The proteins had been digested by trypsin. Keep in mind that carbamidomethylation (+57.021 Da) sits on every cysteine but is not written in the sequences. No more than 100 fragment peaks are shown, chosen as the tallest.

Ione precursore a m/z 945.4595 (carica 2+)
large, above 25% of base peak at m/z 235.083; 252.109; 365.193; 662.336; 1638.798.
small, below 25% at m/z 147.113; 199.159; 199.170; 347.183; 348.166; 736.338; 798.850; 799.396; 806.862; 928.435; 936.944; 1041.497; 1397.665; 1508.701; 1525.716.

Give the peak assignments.
ion	m/z
y1	147.11
y6	662.34
y7	799.40
y9	1041.50
y12	1397.67
y13	1525.72
y14	1638.80
b2	252.11
b3	365.19
b6	736.34
y13-NH3	1508.70
b2-NH3	235.08
b3-H2O	347.18
b3-NH3	348.17
b14-H2O++	806.86
precursor-NH3++	936.94

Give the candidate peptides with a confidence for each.
NHLQDQLNQHGEESIK
Confidence: high, 99%